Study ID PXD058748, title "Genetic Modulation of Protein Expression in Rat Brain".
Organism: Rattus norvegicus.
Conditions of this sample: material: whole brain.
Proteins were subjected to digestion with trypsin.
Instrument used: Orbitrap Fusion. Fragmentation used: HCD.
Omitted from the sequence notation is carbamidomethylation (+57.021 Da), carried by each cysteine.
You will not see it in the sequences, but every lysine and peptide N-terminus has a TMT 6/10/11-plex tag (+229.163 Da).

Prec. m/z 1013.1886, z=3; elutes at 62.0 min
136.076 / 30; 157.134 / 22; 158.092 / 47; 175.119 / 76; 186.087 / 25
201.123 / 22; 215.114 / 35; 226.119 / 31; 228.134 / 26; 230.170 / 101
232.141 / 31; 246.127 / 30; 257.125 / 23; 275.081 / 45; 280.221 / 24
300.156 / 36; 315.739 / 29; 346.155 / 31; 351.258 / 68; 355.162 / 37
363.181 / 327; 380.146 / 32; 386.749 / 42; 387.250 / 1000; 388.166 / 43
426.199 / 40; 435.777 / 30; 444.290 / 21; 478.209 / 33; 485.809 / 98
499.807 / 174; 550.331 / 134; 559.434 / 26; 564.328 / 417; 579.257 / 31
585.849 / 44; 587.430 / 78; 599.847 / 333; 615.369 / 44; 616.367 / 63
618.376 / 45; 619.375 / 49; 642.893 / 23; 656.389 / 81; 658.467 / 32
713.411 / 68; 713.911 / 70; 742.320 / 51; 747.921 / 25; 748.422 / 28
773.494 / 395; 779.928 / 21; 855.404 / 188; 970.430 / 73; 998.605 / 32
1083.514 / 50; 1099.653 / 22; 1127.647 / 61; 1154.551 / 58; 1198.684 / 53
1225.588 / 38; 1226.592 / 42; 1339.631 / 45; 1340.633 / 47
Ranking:
- KADPQEAINCLNAAIDIYTDMGR | 99%
Modifications: only the fixed ones
Molecular formula: C124[13C]8H215N33[15N]2O42S2
Theoretical neutral mass: 3036.5414 Da
Matched intensity: 85%
Bond coverage: 21 of 22
Measured neutral mass: 3036.544 Da
Marked peaks:
136.076: imm Y
158.092: y1-17
175.119: y1
186.087: internal NA
215.114: y2-17
226.119: internal PQ
228.134: internal IN
230.170: whole tag
232.141: y2
257.125: internal NAA
275.081: internal NC
300.156: internal AID
346.155: y3-17
355.162: internal PQE
363.181: y3
380.146: internal YTD
387.250: b3^2
388.166: internal INC
426.199: internal PQEA
435.777: b4^2
478.209: y4
499.807: b5^2
559.434: a1
564.328: b6^2
579.257: y5
587.430: b1
599.847: b7^2
656.389: b8^2
658.467: b2
713.411: b9^2
713.911: b9^2+i
742.320: y6
773.494: b3
855.404: y7
970.430: y8
998.605: b5
1083.514: y9
1099.653: a6
1127.647: b6
1154.551: y10
1198.684: b7
1225.588: y11
1226.592: y11+i
1339.631: y12
1340.633: y12+i